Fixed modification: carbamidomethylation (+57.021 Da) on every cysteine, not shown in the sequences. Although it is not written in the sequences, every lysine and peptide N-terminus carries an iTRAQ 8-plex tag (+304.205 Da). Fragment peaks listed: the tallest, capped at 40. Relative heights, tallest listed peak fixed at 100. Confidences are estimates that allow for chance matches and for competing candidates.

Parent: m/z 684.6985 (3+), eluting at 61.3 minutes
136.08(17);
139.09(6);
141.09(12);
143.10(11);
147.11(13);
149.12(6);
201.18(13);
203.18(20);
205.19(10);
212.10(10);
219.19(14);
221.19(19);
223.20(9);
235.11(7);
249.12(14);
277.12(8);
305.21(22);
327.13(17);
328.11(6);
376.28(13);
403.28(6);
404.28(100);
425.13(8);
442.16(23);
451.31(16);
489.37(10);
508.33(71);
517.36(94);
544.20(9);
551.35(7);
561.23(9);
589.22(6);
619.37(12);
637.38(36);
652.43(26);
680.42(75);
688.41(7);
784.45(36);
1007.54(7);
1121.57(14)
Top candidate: VLYPN[+0.9840]DNFFEGK (80%) or VLYPNDN[+0.9840]FFEGK (15%)
Precursor neutral mass: 2051.074 Da
Peak labels for the first candidate:
136.08,imm(Y)
249.12,int. FE-CO
277.12,int. FE
328.11,int. PN[+0.9840]D
376.28,a1
404.28,b1
442.16,int. PN[+0.9840]DN
451.31,y1
489.37,a2
508.33,y2
517.36,b2
589.22,int. PN[+0.9840]DNF
619.37,y3-H2O
637.38,y3
652.43,a3
680.42,b3
784.45,y4
1007.54,b6
1121.57,b7

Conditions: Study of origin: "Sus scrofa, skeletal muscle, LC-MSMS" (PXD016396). Origin (species): Sus scrofa domesticus. Sample details: run type: fraction series; strain: Duroc x Landrace x Large White crossbred; material: longissimus dorsi skeletal muscle; multiplexed diets: control (1.31% lysine), lysine deficiency (0.83% lysine), lysine rescue, pooled reference; fraction: 12. Protein cleavage by trypsin. Mass spectrometer Orbitrap Fusion, fragmentation HCD.